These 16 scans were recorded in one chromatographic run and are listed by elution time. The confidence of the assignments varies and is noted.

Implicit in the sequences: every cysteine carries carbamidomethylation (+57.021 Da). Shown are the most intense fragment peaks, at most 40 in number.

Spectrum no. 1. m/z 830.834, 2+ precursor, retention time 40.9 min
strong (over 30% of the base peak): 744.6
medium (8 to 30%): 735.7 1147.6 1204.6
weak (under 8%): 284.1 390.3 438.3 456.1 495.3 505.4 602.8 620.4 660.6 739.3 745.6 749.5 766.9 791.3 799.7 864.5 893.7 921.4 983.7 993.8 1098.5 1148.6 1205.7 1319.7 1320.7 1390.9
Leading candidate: ATPADGPGEDEDDGASR with an M+1 precursor
How sure: tentative
Interpreted peaks:
  390.3 y4
  505.4 y5
  620.4 y6
  749.5 y7
  864.5 y8
  1147.6 y11
  1204.6 y12
  602.8 y12++
  1319.7 y13
  660.6 y13++
  744.6 y15++
  735.7 y15-H2O++
  438.3 b5-H2O
  1148.6 y11 M+1
  1205.7 y12 M+1
  1320.7 y13 M+1

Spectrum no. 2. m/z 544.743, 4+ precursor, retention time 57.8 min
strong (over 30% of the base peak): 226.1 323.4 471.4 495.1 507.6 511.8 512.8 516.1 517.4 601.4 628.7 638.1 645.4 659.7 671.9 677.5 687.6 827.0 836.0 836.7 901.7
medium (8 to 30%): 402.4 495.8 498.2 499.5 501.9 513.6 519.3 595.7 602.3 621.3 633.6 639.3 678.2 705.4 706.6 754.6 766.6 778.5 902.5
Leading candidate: DKMMN(deam)GSHYSYSENRVEK
How sure: good
Modifications: deamidation on N5; Calculated mass: 2174.9361 Da; Explained intensity: 41%; Cleavages seen: 8 of 17; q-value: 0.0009; Species: Bos taurus
Interpreted peaks:
  645.4 y5
  323.4 y5++
  512.8 y8++
  638.1 y10++
  471.4 y11+++
  778.5 y13++
  519.3 y13+++
  836.0 y14++
  621.3 b5
  678.2 b6
  766.6 b13++
  677.5 b17+++
  226.1 b2-H2O
  601.4 y15+++ or b15+++
  901.7 y15++ or b15++

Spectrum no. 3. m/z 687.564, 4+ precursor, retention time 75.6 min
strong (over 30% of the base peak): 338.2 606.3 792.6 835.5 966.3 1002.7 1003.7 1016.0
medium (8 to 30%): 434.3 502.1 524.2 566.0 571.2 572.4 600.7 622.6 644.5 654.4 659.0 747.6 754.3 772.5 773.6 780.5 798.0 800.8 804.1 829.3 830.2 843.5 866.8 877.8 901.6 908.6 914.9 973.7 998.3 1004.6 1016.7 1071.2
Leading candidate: DKEDTQVDSEARPMKDETFGEYR with an M+1 precursor
How sure: tentative
Other contenders: DKEDTQVDSEAR(cit)PMKDETFGEYR, speculative; DKEDTQ(deam)VDSEARPMKDETFGEYR, speculative
Interpreted peaks, assuming the first:
  338.2 y2
  524.2 y4
  772.5 y6
  901.6 y7
  800.8 y13++
  908.6 y15++
  606.3 y15+++
  966.3 y16++
  644.5 y16+++
  835.5 y21+++
  804.1 b21+++
  654.4 y5-NH3
  571.2 b5-H2O or y14-H2O+++

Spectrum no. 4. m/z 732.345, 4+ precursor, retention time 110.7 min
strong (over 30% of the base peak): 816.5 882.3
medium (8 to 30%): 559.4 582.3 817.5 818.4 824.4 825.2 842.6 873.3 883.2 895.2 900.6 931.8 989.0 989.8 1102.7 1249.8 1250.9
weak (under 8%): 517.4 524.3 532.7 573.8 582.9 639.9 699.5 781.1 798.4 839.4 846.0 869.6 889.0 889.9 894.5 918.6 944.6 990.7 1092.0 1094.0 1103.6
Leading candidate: LLEAHEEQN(deam)VDSYTEAVKEYDSISR
How sure: speculative
Other contenders: LLEAHEEQNVDSYTEAVKEYDSISR with an M+1 precursor, speculative
The extra dalton could be deamidation or an isotope peak.
Interpreted peaks, assuming the first:
  869.6 y7
  699.5 y12++
  781.1 y13++
  824.4 y14++
  882.3 y15++
  931.8 y16++
  989.0 y17++
  1094.0 b19++

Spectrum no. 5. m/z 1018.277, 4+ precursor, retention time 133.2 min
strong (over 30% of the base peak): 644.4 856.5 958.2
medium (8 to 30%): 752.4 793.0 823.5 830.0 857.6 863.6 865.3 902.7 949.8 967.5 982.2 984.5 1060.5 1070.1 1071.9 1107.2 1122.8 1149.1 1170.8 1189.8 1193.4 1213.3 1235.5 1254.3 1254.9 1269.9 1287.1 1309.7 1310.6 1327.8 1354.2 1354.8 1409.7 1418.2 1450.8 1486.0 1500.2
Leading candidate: KLHDEEIQELQAQIQEQHVQIDMDVSKPDLTAALR with an M+1 precursor
How sure: speculative
Other contenders: KLHDEEIQELQAQ(deam)IQEQHVQIDMDVSKPDLTAALR, speculative; KLHDEEIQELQAQIQ(deam)EQHVQIDMDVSKPDLTAALR, speculative; KLHDEEIQELQAQIQEQHVQ(deam)IDMDVSKPDLTAALR, speculative
Interpreted peaks, assuming the first:
  644.4 y6
  856.5 y8
  984.5 y9
  1170.8 y11
  1254.3 y22++
  1354.2 y24++
  1418.2 y25++
  752.4 b6
  865.3 b7
  1235.5 b10
  1149.1 b19++
  1213.3 b20++
  1269.9 b21++
  1500.2 b25++
  958.2 b16-H2O++
  857.6 y8 M+1

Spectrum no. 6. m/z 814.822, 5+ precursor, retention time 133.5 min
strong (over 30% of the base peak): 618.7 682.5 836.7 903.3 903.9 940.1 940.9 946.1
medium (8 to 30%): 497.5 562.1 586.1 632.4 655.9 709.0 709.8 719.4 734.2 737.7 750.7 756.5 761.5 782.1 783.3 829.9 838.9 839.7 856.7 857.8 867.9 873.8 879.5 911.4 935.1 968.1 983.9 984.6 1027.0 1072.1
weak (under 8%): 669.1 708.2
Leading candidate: KLHDEEIQELQAQIQEQHVQIDMDVSKPDLTAALR with an M+1 precursor
How sure: fair
Other contenders: KLHDEEIQELQAQ(deam)IQEQHVQIDMDVSKPDLTAALR, speculative; KLHDEEIQ(deam)ELQAQIQEQHVQIDMDVSKPDLTAALR, speculative
Interpreted peaks, assuming the first:
  984.6 y9
  586.1 y11++
  836.7 y22+++
  497.5 b8++
  562.1 b9++
  682.5 b11++
  782.1 b13++
  1072.1 b27+++
  709.0 y13++ or b12-H2O++

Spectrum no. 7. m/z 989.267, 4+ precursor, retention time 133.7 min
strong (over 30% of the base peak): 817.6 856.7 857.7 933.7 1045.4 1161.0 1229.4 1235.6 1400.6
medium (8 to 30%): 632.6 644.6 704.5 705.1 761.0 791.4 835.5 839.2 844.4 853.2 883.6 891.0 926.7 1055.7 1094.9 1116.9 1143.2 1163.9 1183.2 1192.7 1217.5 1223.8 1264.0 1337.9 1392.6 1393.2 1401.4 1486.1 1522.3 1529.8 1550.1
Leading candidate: IHEEEVRELQEQLAQQQVHVEMDVAKPDLTAALR with an M+1 precursor
How sure: speculative
Other contenders: IHEEEVRELQEQLAQQQ(deam)VHVEMDVAKPDLTAALR, speculative; IHEEEVRELQEQLAQ(deam)QQVHVEMDVAKPDLTAALR, speculative; IHEEEVRELQEQLAQQ(deam)QVHVEMDVAKPDLTAALR, speculative
Species: Bos taurus
Interpreted peaks, assuming the first:
  644.6 y6
  856.7 y8
  1055.7 y10
  1529.8 y14
  883.6 y16++
  1161.0 y21++
  1217.5 y22++
  1264.0 b10
  632.6 b10++
  761.0 b12++
  817.6 b13++
  853.2 b14++
  1045.4 b17++
  1094.9 b18++
  1400.6 b23++
  857.7 y8 M+1

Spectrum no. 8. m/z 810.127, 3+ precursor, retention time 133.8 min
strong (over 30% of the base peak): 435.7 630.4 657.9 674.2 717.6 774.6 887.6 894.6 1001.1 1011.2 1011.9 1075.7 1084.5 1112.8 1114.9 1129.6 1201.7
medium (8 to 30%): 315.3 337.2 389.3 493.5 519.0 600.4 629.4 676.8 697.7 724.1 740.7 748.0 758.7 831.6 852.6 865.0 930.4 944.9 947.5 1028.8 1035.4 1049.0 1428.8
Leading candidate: FLEQQNKILLAELEQLKGQGK with an M+1 precursor
How sure: tentative
Interpreted peaks:
  389.3 y4
  630.4 y6
  758.7 y7
  887.6 y8
  1129.6 y10
  1084.5 y19++
  1049.0 b18++
  1112.8 b19++
  629.4 b5-NH3

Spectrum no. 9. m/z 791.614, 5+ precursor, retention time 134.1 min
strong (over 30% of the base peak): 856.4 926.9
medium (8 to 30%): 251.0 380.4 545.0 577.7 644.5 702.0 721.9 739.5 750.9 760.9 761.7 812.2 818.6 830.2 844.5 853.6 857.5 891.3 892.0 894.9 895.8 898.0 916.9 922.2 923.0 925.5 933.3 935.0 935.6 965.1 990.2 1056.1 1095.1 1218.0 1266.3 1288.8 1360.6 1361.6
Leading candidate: IHEEEVRELQEQLAQQQVHVEMDVAKPDLTAALR with an M+1 precursor
How sure: speculative
Interpreted peaks:
  644.5 y6
  856.4 y8
  933.3 y17++
  812.2 y22+++
  760.9 b12++
  380.4 b3 or y7++
  857.5 y8 M+1

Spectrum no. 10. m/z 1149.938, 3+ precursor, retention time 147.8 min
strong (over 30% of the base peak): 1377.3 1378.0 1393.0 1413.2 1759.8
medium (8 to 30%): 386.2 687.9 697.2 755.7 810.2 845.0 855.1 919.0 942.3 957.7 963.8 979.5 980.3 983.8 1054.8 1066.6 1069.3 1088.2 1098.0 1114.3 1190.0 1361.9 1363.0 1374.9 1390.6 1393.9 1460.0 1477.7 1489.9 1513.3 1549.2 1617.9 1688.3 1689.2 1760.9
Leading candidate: MGYAAEAPYDAIHVGAAAPVVPQALIDQLKPGGR with an M+1 precursor
How sure: tentative
Other contenders: MGYAAEAPYDAIHVGAAAPVVPQ(deam)ALIDQLKPGGR, speculative
The extra dalton could be deamidation or an isotope peak.
Interpreted peaks, assuming the first:
  386.2 y4
  755.7 y7
  983.8 y9
  1393.0 y13
  697.2 y13++
  1688.3 y16
  1098.0 y22++
  1190.0 y24++
  1377.3 y27++
  1413.2 y28++
  1477.7 y29++
  1513.3 y30++
  1390.6 b13
  1489.9 b14
  1617.9 b16
  845.0 b17++
  1759.8 b18
  1374.9 y13-H2O
  942.3 y19-H2O++ or y28+++
  979.5 y20++ or y29-H2O+++
  1393.9 y13 M+1
  1760.9 b18 M+1

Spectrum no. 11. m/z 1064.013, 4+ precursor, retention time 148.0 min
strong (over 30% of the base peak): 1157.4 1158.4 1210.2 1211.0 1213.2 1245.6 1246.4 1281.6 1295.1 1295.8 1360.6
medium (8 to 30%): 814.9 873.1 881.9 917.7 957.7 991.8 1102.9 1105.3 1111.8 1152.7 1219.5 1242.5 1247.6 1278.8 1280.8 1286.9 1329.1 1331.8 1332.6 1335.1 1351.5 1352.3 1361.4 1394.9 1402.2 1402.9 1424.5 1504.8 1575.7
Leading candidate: IHFISPNIYCCGAGTAADTDMTTQLISSNLELHSLSTGR with an M+1 precursor
How sure: tentative
Other contenders: IHFISPNIYCCGAGTAADTDMTTQLISSN(deam)LELHSLSTGR, speculative; IHFISPNIYCCGAGTAADTDMTTQ(deam)LISSNLELHSLSTGR, speculative
Interpreted peaks, assuming the first:
  1152.7 y21++
  1210.2 y22++
  1281.6 y24++
  1331.8 y25++
  1360.6 y26++
  1424.5 y28++
  881.9 b16++
  917.7 b17++
  1245.6 b10 or y23++

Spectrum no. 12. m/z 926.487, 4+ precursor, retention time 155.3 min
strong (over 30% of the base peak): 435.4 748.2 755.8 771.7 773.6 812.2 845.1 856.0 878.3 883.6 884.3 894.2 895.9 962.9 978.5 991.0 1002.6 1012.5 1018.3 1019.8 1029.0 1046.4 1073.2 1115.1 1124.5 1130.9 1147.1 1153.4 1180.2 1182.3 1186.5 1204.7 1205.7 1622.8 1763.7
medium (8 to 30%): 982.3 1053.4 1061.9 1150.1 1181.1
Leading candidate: LNKPFIFDTKPLIVQYEVNFQNGIECGGAYVK with an M+1 precursor
How sure: tentative
Other contenders: LN(deam)KPFIFDTKPLIVQYEVNFQNGIECGGAYVK, speculative; LNKPFIFDTKPLIVQYEVNFQN(deam)GIECGGAYVK, speculative
Interpreted peaks, assuming the first:
  883.6 y8
  1053.4 y10
  1204.7 b10
  878.3 b15++
  1130.9 b19++
  1205.7 b10 M+1

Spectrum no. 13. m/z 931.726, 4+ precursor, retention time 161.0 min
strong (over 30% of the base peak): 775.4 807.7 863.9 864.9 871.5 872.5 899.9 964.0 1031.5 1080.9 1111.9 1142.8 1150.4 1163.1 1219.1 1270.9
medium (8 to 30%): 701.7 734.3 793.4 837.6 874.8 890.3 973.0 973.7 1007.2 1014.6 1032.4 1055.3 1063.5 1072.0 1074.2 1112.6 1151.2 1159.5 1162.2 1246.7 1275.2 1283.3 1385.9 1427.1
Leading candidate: FKDLGEEHFKGLVLIAFSQYLQQCPFDEHVK with an M+1 precursor
How sure: tentative
Other contenders: FKDLGEEHFKGLVLIAFSQ(deam)YLQQCPFDEHVK, speculative; FKDLGEEHFKGLVLIAFSQYLQ(deam)QCPFDEHVK, speculative
Species: Bos taurus
Interpreted peaks, assuming the first:
  871.5 y7
  1031.5 y8
  1159.5 y9
  1246.7 y21++
  1074.2 y27+++
  701.7 b12++
  807.7 b14++
  863.9 b15++
  899.9 b16++
  973.0 b17++
  1080.9 b19++
  1219.1 b21++
  1427.1 b24++
  1055.3 y26+++ or y17++
  1111.9 y28+++ or y18++
  872.5 y7 M+1
  1032.4 y8 M+1

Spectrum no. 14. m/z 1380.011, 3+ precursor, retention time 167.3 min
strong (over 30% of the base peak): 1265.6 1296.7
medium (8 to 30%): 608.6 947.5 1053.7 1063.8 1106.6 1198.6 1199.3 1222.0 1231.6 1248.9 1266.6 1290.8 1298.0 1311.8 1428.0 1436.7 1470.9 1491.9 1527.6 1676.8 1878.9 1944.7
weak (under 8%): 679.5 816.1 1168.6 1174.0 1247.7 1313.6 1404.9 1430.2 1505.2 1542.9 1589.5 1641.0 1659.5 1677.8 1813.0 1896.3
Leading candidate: SYPGPQLDILIDQGKEDEFLSDGQLLPDNFIAACTEK with an M+1 precursor
How sure: tentative
Other contenders: SYPGPQ(deam)LDILIDQGKEDEFLSDGQLLPDNFIAACTEK, speculative; SYPGPQLDILIDQ(deam)GKEDEFLSDGQLLPDNFIAACTEK, speculative
Interpreted peaks, assuming the first:
  608.6 y5
  679.5 y6
  1053.7 y9
  1168.6 y10
  1265.6 y11
  1491.9 y13
  1676.8 y15
  1878.9 y17
  1470.9 y26++
  1527.6 y27++
  1296.7 y35+++
  1174.0 b21++
  1231.6 b22++
  1436.7 b26++
  1542.9 b28++
  1311.8 y23-H2O++
  1428.0 b26-H2O++
  1290.8 y35-H2O+++ or y35-NH3+++
  1266.6 y11 M+1
  1677.8 y15 M+1

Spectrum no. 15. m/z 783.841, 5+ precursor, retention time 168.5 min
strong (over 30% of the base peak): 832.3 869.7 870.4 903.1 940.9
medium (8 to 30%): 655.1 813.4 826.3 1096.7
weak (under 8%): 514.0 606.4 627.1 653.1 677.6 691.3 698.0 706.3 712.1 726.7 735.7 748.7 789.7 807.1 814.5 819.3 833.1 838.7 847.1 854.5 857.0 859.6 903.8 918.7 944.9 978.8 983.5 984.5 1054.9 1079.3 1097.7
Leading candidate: IDGVEQLNNILVIGMTNRPDLIDEALLRPGRLEVK with an M+1 precursor
How sure: speculative
Interpreted peaks:
  832.3 y22+++
  983.5 b9
  1096.7 b10
  655.1 b12++
  869.7 b8 or y23+++
  984.5 b9 M+1
  1097.7 b10 M+1

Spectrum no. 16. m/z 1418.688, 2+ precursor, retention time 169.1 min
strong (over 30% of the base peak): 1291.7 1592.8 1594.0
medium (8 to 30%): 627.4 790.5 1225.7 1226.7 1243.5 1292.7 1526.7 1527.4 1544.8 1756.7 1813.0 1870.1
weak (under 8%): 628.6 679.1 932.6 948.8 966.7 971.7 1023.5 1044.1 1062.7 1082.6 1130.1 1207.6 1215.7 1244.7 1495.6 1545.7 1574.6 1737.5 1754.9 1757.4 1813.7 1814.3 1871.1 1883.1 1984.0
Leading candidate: VGSIEYFGLGGYPGFPLQYYPYYGK with an M+1 precursor
How sure: fair
Other contenders: VGSIEYFGLGGYPGFPLQ(deam)YYPYYGK, speculative
The extra dalton could be deamidation or an isotope peak.
Species: Bos taurus
Interpreted peaks, assuming the first:
  627.4 y5
  790.5 y6
  1291.7 y10
  1592.8 y13
  1813.0 y15
  1870.1 y16
  966.7 b9
  1023.5 b10
  1243.5 b12
  1544.8 b15
  1754.9 b17
  1883.1 b18
  948.8 b9-H2O
  1062.7 b11-H2O
  1225.7 b12-H2O
  1526.7 b15-H2O
  1215.7 a12
  1226.7 b12-H2O M+1
  1244.7 b12 M+1
  1292.7 y10 M+1
  1545.7 b15 M+1
  1871.1 y16 M+1

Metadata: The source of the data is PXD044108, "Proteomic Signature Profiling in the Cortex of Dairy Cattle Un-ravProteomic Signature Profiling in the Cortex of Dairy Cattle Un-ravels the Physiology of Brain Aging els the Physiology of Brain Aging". The sample was prepared from Bos taurus. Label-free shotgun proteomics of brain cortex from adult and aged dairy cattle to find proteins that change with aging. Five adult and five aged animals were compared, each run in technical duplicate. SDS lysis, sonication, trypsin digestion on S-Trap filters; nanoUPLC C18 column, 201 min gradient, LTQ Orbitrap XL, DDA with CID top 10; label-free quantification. The sample: material: brain cortex; health: healthy; treatment: aged (16-24 years). Proteins were digested with trypsin. Fragmentation mode: CID. Low-resolution MS/MS; allow 0.5 m/z on fragment masses.